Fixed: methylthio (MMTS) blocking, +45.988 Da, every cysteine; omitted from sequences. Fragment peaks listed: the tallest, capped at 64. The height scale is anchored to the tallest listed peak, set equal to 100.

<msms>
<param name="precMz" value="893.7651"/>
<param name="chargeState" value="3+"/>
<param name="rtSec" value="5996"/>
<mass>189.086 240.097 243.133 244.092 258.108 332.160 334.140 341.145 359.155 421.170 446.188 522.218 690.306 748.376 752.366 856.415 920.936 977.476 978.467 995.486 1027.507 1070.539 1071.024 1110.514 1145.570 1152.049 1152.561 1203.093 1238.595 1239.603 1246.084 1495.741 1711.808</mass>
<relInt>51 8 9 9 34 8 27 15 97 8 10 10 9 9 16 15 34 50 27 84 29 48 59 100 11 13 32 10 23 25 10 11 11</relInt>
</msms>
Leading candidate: STSTYSVIESESGLKN(deam)GSVSNNYVR
Chance of being right: 90%
Could also be: none close
Modified residues: deamidation on N16 | Chemical formula: C112H179N31O45 | Theoretical neutral mass: 2678.2671 Da | Precursor error: +2.4 ppm | Share of listed intensity explained: 78% | Backbone bonds with an ion: 11 of 24 | Neutral mass: 2678.273 Da
Fragment annotation:
ion	m/z
y6	752.366
y9	995.486
y10	1110.514
y11	1238.595
y14	1495.741
y14(2+)	748.376
y16	1711.808
y16(2+)	856.415
y17(2+)	920.936
y18(2+)	977.476
y20(2+)	1070.539
y21(2+)	1152.049
y23(2+)	1246.084
b2	189.086
y9-NH3	978.467
b3-H2O	258.108
b4-H2O	359.155
b5-H2O	522.218
IE internal	243.133
y21(2+) iso1	1152.561
y11 iso1	1239.603

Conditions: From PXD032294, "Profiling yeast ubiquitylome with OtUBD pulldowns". organism=Saccharomyces cerevisiae. Protein cleavage by trypsin. Data acquired on Q Exactive.